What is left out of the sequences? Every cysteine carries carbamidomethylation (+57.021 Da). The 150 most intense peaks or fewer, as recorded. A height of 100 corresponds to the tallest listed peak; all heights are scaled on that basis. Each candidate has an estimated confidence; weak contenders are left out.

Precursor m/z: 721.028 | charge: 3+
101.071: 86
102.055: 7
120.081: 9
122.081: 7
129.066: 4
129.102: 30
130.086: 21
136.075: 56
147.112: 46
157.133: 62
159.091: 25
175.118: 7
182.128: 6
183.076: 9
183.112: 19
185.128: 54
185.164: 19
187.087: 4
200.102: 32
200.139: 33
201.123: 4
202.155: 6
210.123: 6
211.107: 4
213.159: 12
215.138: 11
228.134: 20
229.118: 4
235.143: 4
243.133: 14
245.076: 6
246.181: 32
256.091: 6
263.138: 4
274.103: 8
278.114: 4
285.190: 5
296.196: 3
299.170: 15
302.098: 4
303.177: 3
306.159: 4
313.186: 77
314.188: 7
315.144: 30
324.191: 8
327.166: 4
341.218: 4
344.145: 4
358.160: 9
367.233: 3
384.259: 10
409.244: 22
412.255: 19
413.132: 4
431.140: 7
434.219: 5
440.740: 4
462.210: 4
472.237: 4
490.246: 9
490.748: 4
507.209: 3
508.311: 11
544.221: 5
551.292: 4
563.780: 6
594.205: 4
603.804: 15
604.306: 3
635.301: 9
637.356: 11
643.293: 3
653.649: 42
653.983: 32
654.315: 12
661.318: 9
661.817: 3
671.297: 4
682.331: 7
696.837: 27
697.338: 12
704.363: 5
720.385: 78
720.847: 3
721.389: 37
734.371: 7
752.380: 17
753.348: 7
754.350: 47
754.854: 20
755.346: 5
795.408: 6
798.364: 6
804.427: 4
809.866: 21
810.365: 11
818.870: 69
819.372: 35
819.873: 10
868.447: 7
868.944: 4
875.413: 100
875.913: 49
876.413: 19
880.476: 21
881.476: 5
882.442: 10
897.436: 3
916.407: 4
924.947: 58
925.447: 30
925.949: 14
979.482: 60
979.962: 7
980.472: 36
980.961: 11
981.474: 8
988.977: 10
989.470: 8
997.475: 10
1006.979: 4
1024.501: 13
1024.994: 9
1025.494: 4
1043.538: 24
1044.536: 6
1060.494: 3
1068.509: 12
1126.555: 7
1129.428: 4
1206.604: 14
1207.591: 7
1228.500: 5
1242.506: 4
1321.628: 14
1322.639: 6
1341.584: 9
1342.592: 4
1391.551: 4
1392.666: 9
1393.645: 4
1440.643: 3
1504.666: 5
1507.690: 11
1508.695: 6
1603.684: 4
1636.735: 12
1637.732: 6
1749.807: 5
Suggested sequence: LAQVIEDADYYKDEVYVK (99%)
Molecular formula: C99H149N21O33 | Calculated mass: 2160.0627 Da | Share of listed intensity explained: 70% | Cleavages seen: 17 of 17 | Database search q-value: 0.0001 | Source protein: Clathrin light chain (AXG93_3661s1410, A0A176VMV7) | Residues: 186-203 | Species: Marchantia polymorpha | Measured neutral mass: 2160.062 Da | Order not shown by the fragments: none
Peak assignments: 101.071 is immonium Q, 102.055 is immonium E, 129.102 is y1-H2O, 130.086 is y1-NH3, 136.075 is immonium Y, 147.112 is y1, 157.133 is a2, 185.128 is b2, 185.164 is int(VI-CO), 200.102 is int(AQ), 200.139 is int(QV-CO), 201.123 is int(EV-CO), 211.107 is int(EV-H2O), 213.159 is int(VI), 215.138 is int(IE-CO), 228.134 is int(QV), 229.118 is int(EV), 235.143 is int(VY-CO), 243.133 is int(IE), 245.076 is int(ED), 246.181 is y2, 263.138 is int(VY), 285.190 is a3, 299.170 is int(AQV), 302.098 is int(DAD), 313.186 is b3, 314.188 is b3 M+1, 341.218 is int(QVI), 344.145 is int(DEV), 358.160 is int(IED), 384.259 is a4, 409.244 is y3, 412.255 is b4, 431.140 is int(EDAD), 440.740 is y7^2, 472.237 is int(KDEV), 507.209 is int(DEVY), 508.311 is y4, 603.804 is y9^2, 604.306 is y9^2 M+1, 637.356 is y5, 661.318 is y10^2, 661.817 is y10^2 M+1, 696.837 is y11^2, 697.338 is y11^2 M+1, 734.371 is y6-H2O, 752.380 is y6, 754.350 is y12^2, 754.854 is y12^2 M+1, 809.866 is y13-H2O^2, 810.365 is y13-H2O^2 M+1, 818.870 is y13^2, 819.372 is y13^2 M+1, 819.873 is y13^2 M+2, 875.413 is y14^2, 875.913 is y14^2 M+1, 876.413 is y14^2 M+2, 880.476 is y7, 881.476 is y7 M+1, 924.947 is y15^2, 925.447 is y15^2 M+1, 925.949 is y15^2 M+2, 979.962 is y16-H2O^2, 980.472 is y16-NH3^2, 988.977 is y16^2, 989.470 is y16^2 M+1, 1024.501 is y17^2, 1024.994 is y17^2 M+1, 1025.494 is y17^2 M+2, 1043.538 is y8, 1044.536 is y8 M+1, 1206.604 is y9, 1321.628 is y10, 1322.639 is y10 M+1, 1392.666 is y11, 1507.690 is y12, 1508.695 is y12 M+1, 1636.735 is y13, 1637.732 is y13 M+1, 1749.807 is y14

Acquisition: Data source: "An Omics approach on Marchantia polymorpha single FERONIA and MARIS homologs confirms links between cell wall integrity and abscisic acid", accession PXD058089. Sampled organism(s): Marchantia polymorpha. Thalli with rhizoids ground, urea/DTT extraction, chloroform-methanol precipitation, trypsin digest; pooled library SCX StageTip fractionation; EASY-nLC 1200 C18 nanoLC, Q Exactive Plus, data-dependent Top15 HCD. Recorded for this sample: run type: fraction series; material: thallus with rhizoids; pooled conditions: Tak-1, Tak-2, Mpfer-1, Mpmri-1; extract: strong cation exchange fractionation; fraction: SCX fraction 7. Digestion protease: trypsin. Fragmentation: HCD; instrument: Q Exactive Plus.